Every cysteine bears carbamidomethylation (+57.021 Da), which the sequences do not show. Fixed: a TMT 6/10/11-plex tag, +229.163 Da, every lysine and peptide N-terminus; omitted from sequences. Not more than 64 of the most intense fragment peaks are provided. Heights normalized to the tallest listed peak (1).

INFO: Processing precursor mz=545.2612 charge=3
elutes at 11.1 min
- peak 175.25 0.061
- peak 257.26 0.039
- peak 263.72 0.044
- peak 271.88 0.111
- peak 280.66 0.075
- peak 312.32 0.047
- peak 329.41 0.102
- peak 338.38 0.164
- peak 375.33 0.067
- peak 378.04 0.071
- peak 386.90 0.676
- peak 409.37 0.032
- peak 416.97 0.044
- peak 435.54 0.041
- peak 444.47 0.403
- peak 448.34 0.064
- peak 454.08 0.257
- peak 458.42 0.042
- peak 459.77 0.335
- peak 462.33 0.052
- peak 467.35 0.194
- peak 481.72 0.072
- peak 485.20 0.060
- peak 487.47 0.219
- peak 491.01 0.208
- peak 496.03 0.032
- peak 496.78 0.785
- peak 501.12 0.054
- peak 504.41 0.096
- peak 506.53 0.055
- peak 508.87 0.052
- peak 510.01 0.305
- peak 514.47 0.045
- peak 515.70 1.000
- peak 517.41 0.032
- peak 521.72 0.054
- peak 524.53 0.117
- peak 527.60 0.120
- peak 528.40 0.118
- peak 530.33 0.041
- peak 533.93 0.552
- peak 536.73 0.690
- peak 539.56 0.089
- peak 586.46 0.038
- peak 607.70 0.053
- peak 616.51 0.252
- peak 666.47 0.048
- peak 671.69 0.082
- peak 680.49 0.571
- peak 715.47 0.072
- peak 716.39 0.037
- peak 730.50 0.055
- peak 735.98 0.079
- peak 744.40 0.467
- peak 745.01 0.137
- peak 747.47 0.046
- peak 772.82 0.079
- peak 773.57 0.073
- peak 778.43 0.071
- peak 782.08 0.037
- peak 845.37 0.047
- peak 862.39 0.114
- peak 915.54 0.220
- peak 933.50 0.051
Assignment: RRDN(deam)DETNQQGA
ID confidence: 90%
Modifications: deamidation on N4 | Chemical formula: C60[13C]4H105N22[15N]O27 | Calculated monoisotopic mass: 1632.7655 Da | Share of listed intensity explained: 50% | Backbone bonds with an ion: 10 of 11 | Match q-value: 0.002 | Protein's organism: Homo sapiens
Annotated peaks:
m/z 271.88: b2++
m/z 329.41: b3++
m/z 386.90: b4++
m/z 444.47: b5++
m/z 454.08: b9+++
m/z 496.78: b10+++
m/z 508.87: b6++
m/z 514.47: a2
m/z 515.70: b11+++
m/z 517.41: y5
m/z 539.56: p-H2O+++
m/z 616.51: b8++
m/z 671.69: b9-H2O++ or b9-NH3++
m/z 680.49: b9++
m/z 744.40: b10++
m/z 747.47: y7
m/z 772.82: b11++
m/z 862.39: y8

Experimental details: Taxonomy: Homo sapiens. Enzyme: trypsin. The instrument was Orbitrap Fusion Lumos, and the fragmentation method was CID. Fragment m/z values are accurate only to about 0.5.